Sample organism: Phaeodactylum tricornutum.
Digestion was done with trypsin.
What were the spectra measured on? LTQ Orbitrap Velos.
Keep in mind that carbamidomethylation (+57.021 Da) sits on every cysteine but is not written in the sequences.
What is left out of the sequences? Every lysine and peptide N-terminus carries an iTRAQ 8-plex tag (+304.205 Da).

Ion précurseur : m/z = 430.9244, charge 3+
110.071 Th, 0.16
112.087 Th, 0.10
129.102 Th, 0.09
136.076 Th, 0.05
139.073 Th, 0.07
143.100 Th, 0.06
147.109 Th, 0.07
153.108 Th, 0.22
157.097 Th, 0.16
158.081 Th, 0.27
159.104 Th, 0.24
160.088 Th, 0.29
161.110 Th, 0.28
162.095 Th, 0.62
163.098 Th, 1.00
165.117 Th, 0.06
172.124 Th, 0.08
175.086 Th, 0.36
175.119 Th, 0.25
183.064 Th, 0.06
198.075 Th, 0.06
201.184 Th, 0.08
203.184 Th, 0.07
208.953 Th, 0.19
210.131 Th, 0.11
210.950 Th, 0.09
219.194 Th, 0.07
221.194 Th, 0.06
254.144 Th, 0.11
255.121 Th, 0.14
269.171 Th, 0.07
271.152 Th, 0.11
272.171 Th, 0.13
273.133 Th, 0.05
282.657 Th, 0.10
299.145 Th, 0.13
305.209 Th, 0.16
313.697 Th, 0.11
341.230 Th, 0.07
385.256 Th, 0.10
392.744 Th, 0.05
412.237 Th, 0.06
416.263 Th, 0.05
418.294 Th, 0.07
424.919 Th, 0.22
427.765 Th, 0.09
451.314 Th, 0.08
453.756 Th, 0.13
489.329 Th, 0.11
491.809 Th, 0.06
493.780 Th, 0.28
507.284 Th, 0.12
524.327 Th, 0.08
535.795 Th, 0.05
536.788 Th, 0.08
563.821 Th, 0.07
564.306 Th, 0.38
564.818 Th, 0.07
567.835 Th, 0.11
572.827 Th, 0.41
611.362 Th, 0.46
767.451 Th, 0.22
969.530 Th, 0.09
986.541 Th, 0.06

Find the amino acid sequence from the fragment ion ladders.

Precursor (3+) at m/z 430.9244: neutral mass 1289.751 Da.

y series, reading in from the C-terminus, initial value water plus a proton (19.018):
y1 175.119: +156.101 = R
y2 272.171: +97.052 = P
y3 385.256: +113.085 = L/I
From the final y ion to the whole peptide (MH+): 905.50 = an unassigned stretch

b series | from N-terminus | start H+ (1.007):
b? 507.284: +506.277 = possibly A + M, or D + S, after taking off the terminal +304.21
b? 564.306: +57.022 = G

Joining the ladders at b 564.306 and y 385.256: 342.20 = an unassigned stretch

Sequence with mass gaps: {506.277}G{342.20}LPR. L stands for leucine or isoleucine, which have the same mass.

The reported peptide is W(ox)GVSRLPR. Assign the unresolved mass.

Gap 506.277 -> (itraq8)-W(ox) (506.280)
Gap 342.20 -> VSR (342.202)
Calculated mass 1289.751 Da; observed 1289.751 Da.

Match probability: 90%
Labelled peaks: 112.087 (imm(R-NH3)) | 175.119 (y(1)) | 272.171 (y(2)) | 305.209 (whole tag) | 385.256 (y(3)) | 392.744 (y(7)²⁺) | 424.919 (precursor-H2O³⁺) | 453.756 (b(5)²⁺) | 507.284 (b(1)) | 524.327 (y(4)-NH3) | 564.306 (b(2)) | 611.362 (y(5)-NH3) | 767.451 (y(7)-NH3)